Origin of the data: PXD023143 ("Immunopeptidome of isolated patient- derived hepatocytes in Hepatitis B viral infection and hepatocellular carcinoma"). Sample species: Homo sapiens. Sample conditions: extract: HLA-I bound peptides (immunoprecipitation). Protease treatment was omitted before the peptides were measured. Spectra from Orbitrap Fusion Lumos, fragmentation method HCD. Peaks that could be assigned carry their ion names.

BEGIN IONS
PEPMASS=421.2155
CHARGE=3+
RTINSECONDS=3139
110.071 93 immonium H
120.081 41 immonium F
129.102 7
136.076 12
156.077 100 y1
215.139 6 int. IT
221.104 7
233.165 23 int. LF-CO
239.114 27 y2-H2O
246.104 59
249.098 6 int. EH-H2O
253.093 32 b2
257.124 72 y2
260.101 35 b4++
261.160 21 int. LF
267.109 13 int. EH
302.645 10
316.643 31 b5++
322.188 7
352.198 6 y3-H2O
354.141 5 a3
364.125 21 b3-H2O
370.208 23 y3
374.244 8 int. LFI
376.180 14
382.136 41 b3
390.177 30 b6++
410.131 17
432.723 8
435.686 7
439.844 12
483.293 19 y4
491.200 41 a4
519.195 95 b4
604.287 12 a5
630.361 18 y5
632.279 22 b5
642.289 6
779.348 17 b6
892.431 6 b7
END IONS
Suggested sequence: HDEHLFIITH
Match probability: 0.99
Could also be: nothing close
Modified residues: none
Formula: C58H84N16O16
Precursor mass error: -0.4 ppm
Bond coverage: 8 of 9
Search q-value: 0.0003
Protein: Tryptophan 2,3-dioxygenase (TDO2, P48775)
Location: 67-76
Species: Homo sapiens
Observed mass: 1260.625 Da
Stretches of unproven order: H1-D2